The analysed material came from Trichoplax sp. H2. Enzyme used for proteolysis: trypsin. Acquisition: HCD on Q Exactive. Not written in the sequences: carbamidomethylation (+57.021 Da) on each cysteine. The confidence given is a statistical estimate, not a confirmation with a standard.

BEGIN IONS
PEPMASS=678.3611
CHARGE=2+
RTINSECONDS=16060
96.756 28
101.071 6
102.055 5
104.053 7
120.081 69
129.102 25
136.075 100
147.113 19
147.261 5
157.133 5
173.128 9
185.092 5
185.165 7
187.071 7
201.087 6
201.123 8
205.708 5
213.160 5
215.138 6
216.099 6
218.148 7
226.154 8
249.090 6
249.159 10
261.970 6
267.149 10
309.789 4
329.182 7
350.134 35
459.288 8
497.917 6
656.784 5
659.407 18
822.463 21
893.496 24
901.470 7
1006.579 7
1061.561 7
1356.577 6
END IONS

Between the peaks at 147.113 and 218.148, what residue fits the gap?
The two peaks differ by 71.035; this matches alanine (A), residue mass 71.037.

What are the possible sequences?
1) DAYLAYSLLQAK (almost certain)

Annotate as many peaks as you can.
101.071 is Q immonium, 129.102 is y(1)-H2O, 136.075 is Y immonium, 147.113 is y(1), 187.071 is b(2), 201.123 is y(2)-NH3, 218.148 is y(2), 329.182 is y(3)-NH3, 350.134 is b(3), 459.288 is y(4), 659.407 is y(6), 822.463 is y(7), 893.496 is y(8), 1006.579 is y(9)

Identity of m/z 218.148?
That peak, m/z 218.148, is y(2): the last 2 residues (AK), charge 1+.

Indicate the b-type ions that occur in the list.
b2 and b3.

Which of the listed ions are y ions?
y1, y2, y4, y6, y7, y8 and y9.

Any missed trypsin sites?
Zero missed sites.